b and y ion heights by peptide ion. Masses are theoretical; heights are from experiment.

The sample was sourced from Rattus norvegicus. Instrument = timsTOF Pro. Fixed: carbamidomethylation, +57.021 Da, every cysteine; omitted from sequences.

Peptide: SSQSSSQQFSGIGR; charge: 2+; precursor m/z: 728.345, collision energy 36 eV
232.140/35 [y2]
303.130/28 [b3]
345.224/14 [y3]
390.162/45 [b4]
402.246/40 [y4]
477.194/16 [b5]
489.278/34 [y5]
564.226/22 [b6]
636.346/100 [y6]
692.285/43 [b7]
764.405/85 [y7]
820.343/48 [b8]
892.464/48 [y8]
967.412/23 [b9]
979.496/56 [y9]
1054.444/13 [b10]
1066.528/59 [y10]
1153.560/33 [y11]
1224.549/11 [b12]
1281.618/13 [y12]

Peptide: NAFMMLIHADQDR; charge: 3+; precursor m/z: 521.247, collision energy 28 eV
333.156/82 [b3]
371.167/72 [y6^2]
533.231/46 [y4]
549.772/92 [y9^2]
604.269/10 [y5]
615.292/75 [y10^2]
688.826/91 [y11^2]
724.345/63 [y12^2]
741.327/100 [y6]
854.411/21 [y7]
967.496/54 [y8]

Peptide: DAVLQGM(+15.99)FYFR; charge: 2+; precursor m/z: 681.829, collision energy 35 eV
286.140/70 [b3]
399.224/100 [b4]
485.251/68 [y3]
731.339/16 [b7]
779.354/37 [y5]
836.376/68 [y6]
878.408/74 [b8]
964.435/39 [y7]
1077.519/54 [y8]
1247.624/18 [y10]

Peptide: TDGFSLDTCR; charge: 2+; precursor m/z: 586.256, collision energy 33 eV
217.082/30 [b2]
274.103/27 [b3]
421.172/25 [b4]
508.204/3 [b5]
551.224/66 [y4]
621.288/29 [b6]
664.308/28 [y5]
751.340/100 [y6]
898.409/28 [y7]
955.430/21 [y8]
1070.457/15 [y9]

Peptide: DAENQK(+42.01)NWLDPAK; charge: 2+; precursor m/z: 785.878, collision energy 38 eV
315.203/100 [y3]
316.114/29 [b3]
430.157/32 [b4]
430.230/39 [y4]
543.314/72 [y5]
558.215/52 [b5]
728.321/38 [b6]
729.393/35 [y6]
842.364/27 [b7]
843.436/41 [y7]
1013.541/46 [y8]
1028.443/42 [b8]
1141.527/27 [b9]
1141.600/29 [y9]
1255.643/27 [y10]
1256.554/18 [b10]
1384.686/6 [y11]

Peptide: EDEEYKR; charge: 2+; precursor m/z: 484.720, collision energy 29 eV
245.077/38 [b2]
303.214/30 [y2]
374.119/27 [b3]
466.277/67 [y3]
595.320/100 [y4]
724.362/76 [y5]
839.389/34 [y6]

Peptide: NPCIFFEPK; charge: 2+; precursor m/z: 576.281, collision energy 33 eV
244.166/11 [y2]
372.134/27 [b3]
373.208/19 [y3]
520.277/20 [y4]
632.286/14 [b5]
667.345/100 [y5]
779.354/14 [b6]
780.429/14 [y6]
908.397/19 [b7]
940.460/11 [y7]
1037.512/20 [y8]

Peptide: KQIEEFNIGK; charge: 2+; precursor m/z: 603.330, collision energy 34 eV
317.218/39 [y3]
431.261/71 [y4]
499.287/83 [b4]
578.330/60 [y5]
628.330/33 [b5]
707.372/52 [y6]
775.398/100 [b6]
836.415/38 [y7]
889.441/38 [b7]
949.499/18 [y8]
1002.525/40 [b8]
1059.547/41 [b9]
1077.557/18 [y9]

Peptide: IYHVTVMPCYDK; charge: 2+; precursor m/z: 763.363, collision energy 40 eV
277.155/57 [b2]
414.214/91 [b3]
513.282/29 [b4]
614.330/90 [b5]
682.286/77 [y5]
713.398/80 [b6]
813.327/100 [y6]
1013.443/91 [y8]
1112.511/60 [y9]

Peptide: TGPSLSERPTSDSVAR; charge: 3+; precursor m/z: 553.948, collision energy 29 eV
416.712/88 [y8^2]
559.283/58 [y10^2]
602.799/100 [y11^2]
659.341/53 [y12^2]
702.857/95 [y13^2]
707.844/59 [b14^2]
751.384/94 [y14^2]
779.895/90 [y15^2]